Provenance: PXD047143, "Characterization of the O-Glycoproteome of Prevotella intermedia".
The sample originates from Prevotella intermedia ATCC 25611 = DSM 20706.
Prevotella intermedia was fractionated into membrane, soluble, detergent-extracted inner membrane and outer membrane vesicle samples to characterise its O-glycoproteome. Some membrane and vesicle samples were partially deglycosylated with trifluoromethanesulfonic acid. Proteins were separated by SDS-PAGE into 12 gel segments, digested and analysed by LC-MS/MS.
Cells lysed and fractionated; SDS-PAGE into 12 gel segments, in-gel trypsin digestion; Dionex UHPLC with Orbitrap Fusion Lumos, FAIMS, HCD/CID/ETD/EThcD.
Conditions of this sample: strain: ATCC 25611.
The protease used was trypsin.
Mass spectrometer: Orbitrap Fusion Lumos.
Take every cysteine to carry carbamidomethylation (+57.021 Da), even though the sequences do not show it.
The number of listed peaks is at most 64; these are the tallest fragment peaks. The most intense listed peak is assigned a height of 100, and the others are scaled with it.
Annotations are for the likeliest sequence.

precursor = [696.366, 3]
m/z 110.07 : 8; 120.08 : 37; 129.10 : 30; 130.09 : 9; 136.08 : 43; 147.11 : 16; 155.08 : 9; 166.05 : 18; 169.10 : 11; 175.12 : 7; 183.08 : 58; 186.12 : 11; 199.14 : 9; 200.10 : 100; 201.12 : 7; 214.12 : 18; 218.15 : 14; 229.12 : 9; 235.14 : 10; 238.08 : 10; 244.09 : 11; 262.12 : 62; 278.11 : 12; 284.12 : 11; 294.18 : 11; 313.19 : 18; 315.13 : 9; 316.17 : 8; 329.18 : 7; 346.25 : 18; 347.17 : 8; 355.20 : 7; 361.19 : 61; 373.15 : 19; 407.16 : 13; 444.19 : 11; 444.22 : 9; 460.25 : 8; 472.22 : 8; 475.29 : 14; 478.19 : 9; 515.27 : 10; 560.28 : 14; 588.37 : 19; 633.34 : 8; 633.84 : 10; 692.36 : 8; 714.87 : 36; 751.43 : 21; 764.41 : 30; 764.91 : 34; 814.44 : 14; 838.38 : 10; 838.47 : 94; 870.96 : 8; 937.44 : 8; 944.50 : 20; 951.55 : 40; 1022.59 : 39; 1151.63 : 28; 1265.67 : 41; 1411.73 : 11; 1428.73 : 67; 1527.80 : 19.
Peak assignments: 120.08 (F immonium), 129.10 (y(1)-H2O+), 130.09 (y(1)-NH3+), 136.08 (Y immonium), 147.11 (y(1)+), 183.08 (b(2)-NH3+), 186.12 (int(NV-CO)), 199.14 (int(VV)), 200.10 (b(2)+), 201.12 (y(2)-NH3+), 214.12 (int(NV)), 218.15 (y(2)+), 244.09 (int(NE)), 262.12 (int(FN)), 278.11 (int(YN)), 313.19 (int(NVV)), 315.13 (int(NEA)), 329.18 (int(EKA)), 346.25 (y(3)+), 347.17 (b(3)+), 361.19 (int(FNV)), 407.16 (int(YNE)), 444.19 (b(4)-NH3+), 460.25 (int(FNVV)), 475.29 (y(4)+), 478.19 (int(YNEA)), 560.28 (b(5)+), 588.37 (y(5)+), 633.34 (y(11)++), 633.84 (y(11)++ iso1), 714.87 (y(12)++), 751.43 (y(6)+), 764.41 (y(13)++), 764.91 (y(13)++ iso1), 838.47 (y(7)+), 870.96 (y(15)++), 944.50 (y(16)++), 951.55 (y(8)+), 1022.59 (y(9)+), 1151.63 (y(10)+), 1265.67 (y(11)+), 1428.73 (y(12)+), 1527.80 (y(13)+)
Putative IDs:
* AQFNVVYNEAISYLEKAK: 0.99
Mods: none
Theoretical neutral mass: 2086.0735 Da
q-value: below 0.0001
Precursor neutral mass: 2086.076 Da